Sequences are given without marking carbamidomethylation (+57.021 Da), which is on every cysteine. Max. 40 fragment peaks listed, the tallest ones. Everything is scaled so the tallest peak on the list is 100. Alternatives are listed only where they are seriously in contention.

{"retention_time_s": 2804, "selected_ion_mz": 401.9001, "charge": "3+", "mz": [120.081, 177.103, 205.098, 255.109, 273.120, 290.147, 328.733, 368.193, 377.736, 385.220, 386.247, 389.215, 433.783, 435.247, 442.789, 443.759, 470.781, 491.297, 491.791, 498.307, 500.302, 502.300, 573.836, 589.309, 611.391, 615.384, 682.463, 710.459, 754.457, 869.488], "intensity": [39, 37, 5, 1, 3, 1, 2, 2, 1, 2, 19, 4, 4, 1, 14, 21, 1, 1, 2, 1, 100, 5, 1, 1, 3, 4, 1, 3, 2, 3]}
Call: GFLDRLLVRD
Confidence in the match: 99%
Modified residues: none; Molecular formula: C54H90N16O15; Monoisotopic mass: 1202.6772 Da; Mass error: +1.1 ppm; Backbone bonds with an ion: 8 of 9; Source protein: Serine/threonine-protein kinase PAK 4 (PAK4, O96013); Protein positions: 547-556; Species: Homo sapiens; Measured neutral mass: 1202.678 Da
Fragment ions: immonium F 120.081; a2 177.103; b2 205.098; y2-17 273.120; y2 290.147; y6-17^2 377.736; LDR internal 385.220; y6^2 386.247; y3 389.215; y7-17^2 435.247; y7^2 443.759; y8-18^2 491.297; y8-17^2 491.791; LDRL internal 498.307; y8^2 500.302; y4 502.300; y9^2 573.836; b5 589.309; y5 615.384; y6-17 754.457; y7-17 869.488

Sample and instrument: Sample species: Homo sapiens. Fragmentation by HCD.